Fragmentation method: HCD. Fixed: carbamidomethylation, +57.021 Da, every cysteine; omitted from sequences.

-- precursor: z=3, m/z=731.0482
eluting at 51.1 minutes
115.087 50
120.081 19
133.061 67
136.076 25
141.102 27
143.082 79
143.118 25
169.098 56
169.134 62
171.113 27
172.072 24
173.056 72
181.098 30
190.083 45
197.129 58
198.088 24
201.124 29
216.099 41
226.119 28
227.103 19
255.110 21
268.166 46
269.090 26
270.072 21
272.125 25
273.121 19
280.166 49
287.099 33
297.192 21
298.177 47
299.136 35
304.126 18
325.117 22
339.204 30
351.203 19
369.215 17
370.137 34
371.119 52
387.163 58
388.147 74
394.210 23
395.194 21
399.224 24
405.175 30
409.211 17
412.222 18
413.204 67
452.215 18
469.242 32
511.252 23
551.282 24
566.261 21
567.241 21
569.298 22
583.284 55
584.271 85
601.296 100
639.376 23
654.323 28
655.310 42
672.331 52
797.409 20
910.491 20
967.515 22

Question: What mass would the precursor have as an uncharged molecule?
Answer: (m/z − 1.00728) × 3 = 2190.123 Da.

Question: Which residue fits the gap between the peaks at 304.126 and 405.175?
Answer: A difference of 101.049 is observed; it matches threonine (T), residue mass 101.048.

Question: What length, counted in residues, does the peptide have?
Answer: 23 residues long.

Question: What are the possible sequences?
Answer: AAEPTVDLLGLDGPAVAPVTNGN (99%)

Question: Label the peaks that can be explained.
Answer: 601.30 -> y6, 584.27 -> y6-NH3, 143.08 -> b2, 388.15 -> y4-NH3, 173.06 -> y2-NH3, 133.06 -> y1, 413.20 -> internal PTVD, 169.13 -> internal PV-CO, 387.16 -> y4-H2O, 197.13 -> internal PV, 169.10 -> internal PA, 583.28 -> y6-H2O, 672.33 -> y7, 115.09 -> a2, 280.17 -> internal PTV-H2O, 298.18 -> internal PTV, 268.17 -> internal PAV, 190.08 -> y2, 655.31 -> y7-NH3, 216.10 -> internal TN, 287.10 -> y3-NH3, 469.24 -> internal PVTNG, 405.18 -> y4, 339.20 -> internal PAVA, 201.12 -> internal TV, 654.32 -> y7-H2O, 226.12 -> internal GPA, 141.10 -> internal PA-CO, 171.11 -> internal LG, 143.12 -> internal LG-CO, 272.13 -> b3, 399.22 -> internal DLLG, 551.28 -> b6-H2O, 198.09 -> internal TN-H2O, 172.07 -> y2-H2O, 639.38 -> internal PTVDLL, 569.30 -> b6, 967.52 -> b10, 255.11 -> internal TNG-H2O, 910.49 -> b9, 797.41 -> b8, 227.10 -> internal EP, 273.12 -> internal TNG, 412.22 -> internal PVTN, 452.22 -> b5-H2O, 304.13 -> y3, 369.22 -> internal APVT

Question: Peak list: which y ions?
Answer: y1, y2, y3, y4, y6 and y7.